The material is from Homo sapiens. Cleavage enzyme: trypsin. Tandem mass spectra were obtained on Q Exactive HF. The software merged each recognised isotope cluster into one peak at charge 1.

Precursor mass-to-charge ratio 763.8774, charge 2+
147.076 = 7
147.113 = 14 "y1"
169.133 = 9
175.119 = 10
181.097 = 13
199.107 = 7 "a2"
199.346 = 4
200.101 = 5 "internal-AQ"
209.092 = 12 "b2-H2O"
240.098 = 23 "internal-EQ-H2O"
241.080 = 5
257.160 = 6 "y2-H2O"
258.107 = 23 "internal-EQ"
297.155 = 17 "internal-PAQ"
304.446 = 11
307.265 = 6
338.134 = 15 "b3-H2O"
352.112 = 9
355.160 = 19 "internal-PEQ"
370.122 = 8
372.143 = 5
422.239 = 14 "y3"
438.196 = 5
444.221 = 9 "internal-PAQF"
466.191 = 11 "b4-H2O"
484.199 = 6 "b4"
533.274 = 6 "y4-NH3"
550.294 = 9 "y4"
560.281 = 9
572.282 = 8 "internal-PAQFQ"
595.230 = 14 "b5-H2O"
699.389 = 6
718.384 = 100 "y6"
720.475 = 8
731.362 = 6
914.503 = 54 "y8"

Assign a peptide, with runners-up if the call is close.
EPEQEPVPAQFQK, confident, 99%

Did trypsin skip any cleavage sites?
Missed sites: 0.

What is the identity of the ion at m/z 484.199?
The ion observed at m/z 484.199 is b4. It represents the first 4 residues (EPEQ), charge 1+.

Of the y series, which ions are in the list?
y1, y3, y4, y6 and y8.